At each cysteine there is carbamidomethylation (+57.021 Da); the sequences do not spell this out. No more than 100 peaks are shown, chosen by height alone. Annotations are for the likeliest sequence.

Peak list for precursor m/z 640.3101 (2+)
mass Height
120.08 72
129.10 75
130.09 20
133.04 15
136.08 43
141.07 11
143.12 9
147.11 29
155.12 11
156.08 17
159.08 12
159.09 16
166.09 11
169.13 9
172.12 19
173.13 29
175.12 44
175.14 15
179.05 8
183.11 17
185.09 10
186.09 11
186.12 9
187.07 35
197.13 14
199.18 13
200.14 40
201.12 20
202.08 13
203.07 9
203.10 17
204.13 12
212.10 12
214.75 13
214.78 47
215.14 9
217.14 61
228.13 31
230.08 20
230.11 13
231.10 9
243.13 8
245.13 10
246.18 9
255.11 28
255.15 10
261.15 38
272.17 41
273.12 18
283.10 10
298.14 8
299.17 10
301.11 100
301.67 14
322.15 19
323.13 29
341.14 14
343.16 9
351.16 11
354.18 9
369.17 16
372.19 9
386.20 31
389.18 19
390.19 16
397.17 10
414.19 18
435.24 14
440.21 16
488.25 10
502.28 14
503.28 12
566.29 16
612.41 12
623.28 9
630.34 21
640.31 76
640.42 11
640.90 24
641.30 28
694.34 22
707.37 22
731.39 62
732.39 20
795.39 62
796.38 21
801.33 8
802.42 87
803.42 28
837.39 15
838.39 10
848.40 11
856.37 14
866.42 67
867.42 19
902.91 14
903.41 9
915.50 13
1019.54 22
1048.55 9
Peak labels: a2+ at 159.08; y1+ at 175.12; b2+ at 187.07; a3+ at 273.12; b3-H2O+ at 283.10; internal NLA at 299.17; b3+ at 301.11; y2+ at 322.15; internal DNL at 343.16; a4+ at 386.20; y6-H2O++ at 389.18; b4-NH3+ at 397.17; b4+ at 414.19; y3+ at 435.24; y4-CH4SO+ at 502.28; y4+ at 566.29; y5-CH4SO+ at 630.34; y5+ at 694.34; y6-CH4SO+ at 731.39; y6-CH4SO+ 13C at 732.39; y6+ at 795.39; y6+ 13C at 796.38; y7-CH4SO+ at 802.42; y7-CH4SO+ 13C at 803.42; y7-H2O+ at 848.40; y7+ at 866.42
Top candidate: ADNLATQMLM[+15.9949]R
Match probability: 95%
PTMs: oxidation on M10
Formula: C51H90N16O18S2
Calculated mass: 1278.6060 Da
Bonds covered: 9 of 10
From protein: Sarcalumenin (Srl, Q7TQ48)
Neutral mass: 1278.606 Da

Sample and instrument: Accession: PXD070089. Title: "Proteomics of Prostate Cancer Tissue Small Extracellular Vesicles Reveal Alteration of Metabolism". The biological source of the sample is Mus musculus. The sample was digested using trypsin. Instrument used: Q Exactive HF. Fragmentation used: HCD.